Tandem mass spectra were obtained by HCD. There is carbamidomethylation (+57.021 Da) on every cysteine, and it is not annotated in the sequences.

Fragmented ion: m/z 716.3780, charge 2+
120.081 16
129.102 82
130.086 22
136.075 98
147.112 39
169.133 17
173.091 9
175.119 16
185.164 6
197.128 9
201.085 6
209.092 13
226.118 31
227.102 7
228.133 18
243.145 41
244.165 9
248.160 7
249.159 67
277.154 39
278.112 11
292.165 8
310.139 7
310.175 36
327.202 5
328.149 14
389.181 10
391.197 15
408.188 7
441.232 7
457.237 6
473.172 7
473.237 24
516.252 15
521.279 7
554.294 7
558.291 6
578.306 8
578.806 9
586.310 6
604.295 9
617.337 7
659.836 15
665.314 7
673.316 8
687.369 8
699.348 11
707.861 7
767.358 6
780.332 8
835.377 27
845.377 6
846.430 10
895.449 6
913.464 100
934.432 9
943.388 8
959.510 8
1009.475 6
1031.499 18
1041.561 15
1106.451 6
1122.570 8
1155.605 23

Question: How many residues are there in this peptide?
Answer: It contains 11 residues.

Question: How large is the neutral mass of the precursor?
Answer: The value is 1430.741 Da, the product of (m/z − 1.00728) and 2.

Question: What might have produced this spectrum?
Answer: IYNKPETIYYK (99%)

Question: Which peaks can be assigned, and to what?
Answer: 913.464 y7; 136.075 Y immonium; 129.102 y1-H2O; 249.159 a2; 243.145 internal NK; 147.112 y1; 277.154 b2; 310.175 y2; 473.237 y3; 1155.605 y9; 130.086 y1-NH3; 1041.561 y8; 391.197 b3; 659.836 y10²⁺; 328.149 internal PET; 209.092 internal PE-H2O; 278.112 internal YN; 846.430 b7; 604.295 internal PETIY; 578.806 y9²⁺ M+1; 1122.570 b9; 578.306 y9²⁺; 292.165 y2-H2O; 687.369 y5; 959.510 b8; 521.279 y8²⁺; 441.232 internal PETI; 707.861 p-NH3²⁺; 310.139 internal PET-H2O; 227.102 internal PE; 457.237 y7²⁺; 895.449 y7-H2O; 767.358 internal PETIYY